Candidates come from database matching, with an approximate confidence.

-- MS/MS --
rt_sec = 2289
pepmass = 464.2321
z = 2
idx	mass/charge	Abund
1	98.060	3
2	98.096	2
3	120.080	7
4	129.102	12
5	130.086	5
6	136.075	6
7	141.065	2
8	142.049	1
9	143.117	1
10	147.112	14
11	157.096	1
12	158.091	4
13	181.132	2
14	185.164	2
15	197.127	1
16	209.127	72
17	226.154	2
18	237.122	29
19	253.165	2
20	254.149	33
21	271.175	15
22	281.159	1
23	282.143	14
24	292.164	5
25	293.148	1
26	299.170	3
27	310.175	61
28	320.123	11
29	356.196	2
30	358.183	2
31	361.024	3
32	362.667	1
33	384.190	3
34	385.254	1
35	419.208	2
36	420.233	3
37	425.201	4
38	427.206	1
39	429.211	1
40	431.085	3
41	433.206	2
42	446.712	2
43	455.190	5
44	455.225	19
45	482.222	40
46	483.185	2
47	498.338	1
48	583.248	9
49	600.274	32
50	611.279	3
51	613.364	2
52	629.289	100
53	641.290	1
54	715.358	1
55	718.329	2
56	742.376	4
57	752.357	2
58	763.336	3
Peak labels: 147.112: y1 +K, 310.175: y2 +Y, 425.201: y3 +D, 482.222: y4 +G, 629.289: y5 +F, 742.376: y6 +I, 299.170: b2 +[Carbamidomethyl]-QI, 129.102: y1-H2O, 130.086: y1-NH3, 292.164: y2-H2O, 293.148: y2-NH3, 611.279: y5-H2O, 281.159: b2-H2O, 282.143: b2-NH3, 429.211: b3-NH3, 600.274: b5-H2O, 763.336: b6-H2O, 158.091: a1, 271.175: a2, 455.225: prec-H2O++, 320.123: int FGD, 433.206: int IFGD, 483.185: int FGDY, 120.080: imm F, 136.075: imm Y
Candidate: [Carbamidomethyl]-QIFGDYK
Estimated probability: 0.80
Also possible: none of these (prob. 0.20)
Observed mass: 926.450 Da

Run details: The biological source of the sample is Homo sapiens. Digestion enzyme: trypsin. The fragmentation method was HCD, and the measurements were made on Orbitrap Fusion Lumos.